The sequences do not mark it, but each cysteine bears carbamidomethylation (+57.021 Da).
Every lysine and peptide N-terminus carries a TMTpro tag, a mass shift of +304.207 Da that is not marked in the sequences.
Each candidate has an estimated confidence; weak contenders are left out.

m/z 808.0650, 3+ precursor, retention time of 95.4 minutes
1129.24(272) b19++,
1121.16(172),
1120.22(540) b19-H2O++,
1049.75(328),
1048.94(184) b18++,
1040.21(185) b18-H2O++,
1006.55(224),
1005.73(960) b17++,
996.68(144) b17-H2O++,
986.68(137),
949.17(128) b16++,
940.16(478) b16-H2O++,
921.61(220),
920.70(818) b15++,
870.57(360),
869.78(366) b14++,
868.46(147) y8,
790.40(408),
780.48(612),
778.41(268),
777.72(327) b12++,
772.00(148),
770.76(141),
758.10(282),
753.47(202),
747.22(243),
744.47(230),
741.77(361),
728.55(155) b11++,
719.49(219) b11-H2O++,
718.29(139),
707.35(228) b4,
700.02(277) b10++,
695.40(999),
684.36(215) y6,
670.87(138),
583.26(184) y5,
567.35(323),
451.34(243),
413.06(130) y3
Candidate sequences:
  DLSSPSQYDTGVALTGLSCF	strong, 90%
PTMs: only the fixed ones
Share of listed intensity explained: 49%
Bond coverage: 10 of 19
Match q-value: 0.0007
Taxon: Homo sapiens
Specificity: one end was not made by the enzyme
Stretches of unproven order: D1-S4, P5-T10, A13-L14

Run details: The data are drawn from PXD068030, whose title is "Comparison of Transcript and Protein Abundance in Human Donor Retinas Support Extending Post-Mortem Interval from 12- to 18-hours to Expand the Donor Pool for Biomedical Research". In terms of species, the sample is from Homo sapiens. Sample conditions: material: retina (macular punch inferior to fovea); mixed in multiplex: post-mortem interval 12 h and 18 h, 7 donors; fraction: high pH fraction 24% acetonitrile. Protein cleavage by trypsin. Mass spectrometer: Orbitrap Eclipse. Fragmentation method: CID. Expect fragment mass errors of up to 0.5 m/z.